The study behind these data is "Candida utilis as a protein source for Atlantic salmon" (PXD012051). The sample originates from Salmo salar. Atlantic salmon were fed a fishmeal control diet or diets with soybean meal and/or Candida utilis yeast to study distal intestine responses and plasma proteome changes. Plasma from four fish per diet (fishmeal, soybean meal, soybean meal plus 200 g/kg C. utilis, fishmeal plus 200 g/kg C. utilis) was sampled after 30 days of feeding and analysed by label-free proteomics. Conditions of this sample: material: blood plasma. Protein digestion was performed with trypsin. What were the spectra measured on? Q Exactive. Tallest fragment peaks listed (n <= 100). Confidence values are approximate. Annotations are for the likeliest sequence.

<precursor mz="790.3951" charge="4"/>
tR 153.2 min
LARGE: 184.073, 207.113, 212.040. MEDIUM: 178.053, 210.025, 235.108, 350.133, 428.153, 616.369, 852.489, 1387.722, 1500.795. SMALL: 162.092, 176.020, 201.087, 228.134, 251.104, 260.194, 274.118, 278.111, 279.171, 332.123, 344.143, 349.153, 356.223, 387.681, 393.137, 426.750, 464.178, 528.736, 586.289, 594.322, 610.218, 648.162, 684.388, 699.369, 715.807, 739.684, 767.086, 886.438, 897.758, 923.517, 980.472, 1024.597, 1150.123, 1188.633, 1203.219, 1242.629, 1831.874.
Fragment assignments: 260.194 (y2), 616.369 (y5), 852.489 (y7), 426.750 (y7(2+)), 923.517 (y8), 1024.597 (y9), 594.322 (y10(2+)), 1387.722 (y12), 1500.795 (y13), 235.108 (b2), 350.133 (b3), 886.438 (b15(2+)), 332.123 (b3-18), 610.218 (b5-17), 207.113 (a2), 201.087 (internal-AE), 278.111 (internal-YN), 344.143 (internal-VDE), 393.137 (internal-DYN), 464.178 (internal-DYNA)
Top hit: SFDYNAYVDEVNKIIAEYTAHVNELIK (confidence 0.90)
Mods: none; Precursor mass error: -3.0 ppm; Intensity explained: 48%; Cleavages seen: 10 of 26; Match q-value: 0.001; Organism: Salmo salar; Order not shown by the fragments: S1-F2, Y4-I14, A16-E17, H21-V22, N23-L25, I26-K27